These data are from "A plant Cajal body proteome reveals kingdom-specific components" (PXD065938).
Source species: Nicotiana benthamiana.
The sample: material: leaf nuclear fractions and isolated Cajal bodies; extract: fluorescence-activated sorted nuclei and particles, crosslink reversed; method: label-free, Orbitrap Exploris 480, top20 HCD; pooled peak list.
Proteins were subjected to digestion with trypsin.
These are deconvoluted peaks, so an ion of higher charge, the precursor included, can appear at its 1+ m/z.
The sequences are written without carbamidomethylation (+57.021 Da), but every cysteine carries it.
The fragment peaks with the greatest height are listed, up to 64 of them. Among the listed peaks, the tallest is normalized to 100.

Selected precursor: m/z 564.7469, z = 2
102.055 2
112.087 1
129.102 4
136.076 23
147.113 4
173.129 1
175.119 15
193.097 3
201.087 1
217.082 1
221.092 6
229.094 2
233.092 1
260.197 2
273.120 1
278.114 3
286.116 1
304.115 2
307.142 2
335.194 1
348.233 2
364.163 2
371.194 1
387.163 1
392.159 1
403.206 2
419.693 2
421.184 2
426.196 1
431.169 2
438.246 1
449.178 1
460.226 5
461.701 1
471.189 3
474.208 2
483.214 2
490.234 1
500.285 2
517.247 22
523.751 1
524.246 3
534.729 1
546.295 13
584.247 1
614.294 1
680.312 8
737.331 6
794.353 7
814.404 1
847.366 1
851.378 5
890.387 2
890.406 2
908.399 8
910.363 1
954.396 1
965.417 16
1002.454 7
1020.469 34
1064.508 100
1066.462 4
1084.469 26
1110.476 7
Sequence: YGGGGGYGGGGGGR
Confidence: 99%
Could also be: none in contention
Monoisotopic mass: 1127.4744 Da; Intensity explained: 36%; Backbone bonds with an ion: 10 of 13; Measured neutral mass: 1127.479 Da; Residues the ladder does not order: none
Explained peaks:
102.055 2 unknown
112.087 1 imm(R-NH3)
129.102 4 unknown
136.076 23 imm(Y)
147.113 4 unknown
173.129 1 unknown
175.119 15 y1
193.097 3 a2
201.087 1 unknown
217.082 1 unknown
221.092 6 b2
229.094 2 internal-GGGG
233.092 1 unknown
260.197 2 unknown
273.120 1 unknown
278.114 3 b3
286.116 1 unknown
304.115 2 unknown
307.142 2 unknown
335.194 1 unknown
348.233 2 unknown
364.163 2 a5
371.194 1 unknown
387.163 1 unknown
392.159 1 b5
403.206 2 y5
419.693 2 unknown
421.184 2 a6
426.196 1 y11 2+
431.169 2 b6-H2O
438.246 1 unknown
449.178 1 b6
460.226 5 y6
461.701 1 unknown
471.189 3 unknown
474.208 2 unknown
483.214 2 y13 2+
490.234 1 unknown
500.285 2 unknown
517.247 22 y7
523.751 1 unknown
524.246 3 unknown
534.729 1 unknown
546.295 13 unknown
584.247 1 unknown
614.294 1 unknown
680.312 8 y8
737.331 6 y9
794.353 7 y10
814.404 1 unknown
847.366 1 unknown
851.378 5 y11
890.387 2 unknown
890.406 2 unknown
908.399 8 y12
910.363 1 unknown
954.396 1 unknown
965.417 16 y13
1002.454 7 unknown
1020.469 34 unknown
1064.508 100 unknown
1066.462 4 unknown
1084.469 26 unknown
1110.476 7 unknown